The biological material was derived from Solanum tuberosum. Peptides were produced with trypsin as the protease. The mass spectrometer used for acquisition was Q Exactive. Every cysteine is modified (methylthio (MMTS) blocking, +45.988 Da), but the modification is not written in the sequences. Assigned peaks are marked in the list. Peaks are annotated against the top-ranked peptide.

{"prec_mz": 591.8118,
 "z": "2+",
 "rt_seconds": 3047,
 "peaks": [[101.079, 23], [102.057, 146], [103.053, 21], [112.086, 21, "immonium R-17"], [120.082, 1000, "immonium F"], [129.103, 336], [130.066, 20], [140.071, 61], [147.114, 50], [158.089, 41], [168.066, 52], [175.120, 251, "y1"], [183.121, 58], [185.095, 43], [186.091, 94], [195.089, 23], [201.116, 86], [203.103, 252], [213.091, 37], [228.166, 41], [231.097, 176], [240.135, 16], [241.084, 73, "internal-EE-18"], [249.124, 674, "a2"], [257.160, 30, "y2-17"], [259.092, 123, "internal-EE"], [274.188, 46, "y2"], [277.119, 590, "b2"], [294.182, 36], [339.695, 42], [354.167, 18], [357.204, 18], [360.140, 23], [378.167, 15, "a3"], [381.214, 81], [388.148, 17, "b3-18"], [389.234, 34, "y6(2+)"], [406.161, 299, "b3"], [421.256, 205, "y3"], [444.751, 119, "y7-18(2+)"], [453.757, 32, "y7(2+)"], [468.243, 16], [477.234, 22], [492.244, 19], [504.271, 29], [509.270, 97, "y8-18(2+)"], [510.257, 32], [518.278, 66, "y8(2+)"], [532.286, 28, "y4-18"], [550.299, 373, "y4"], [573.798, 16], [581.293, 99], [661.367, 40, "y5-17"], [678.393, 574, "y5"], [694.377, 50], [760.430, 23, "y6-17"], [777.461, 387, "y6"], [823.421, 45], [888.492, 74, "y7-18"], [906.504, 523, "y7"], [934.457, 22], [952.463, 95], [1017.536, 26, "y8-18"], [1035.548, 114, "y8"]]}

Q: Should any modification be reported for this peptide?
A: No, none.

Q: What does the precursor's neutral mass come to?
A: 1181.609 Da, which is the difference m/z − 1.00728 multiplied by 2.

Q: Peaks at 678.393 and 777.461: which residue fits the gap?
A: Gap: 99.068 | Match: valine (V) | Residue mass: 99.068

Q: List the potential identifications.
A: FEEVKEFVR (confident)
Probably co-isolated: TEEEIAESFK, 2+, precursor 591.78. Ions: 147.114: y1 | 231.097: b2 | 294.182: y2 | 360.140: b3 | 381.214: y3 | 510.257: y4 | 581.293: y5 | 694.377: y6 | 823.421: y7 | 952.463: y8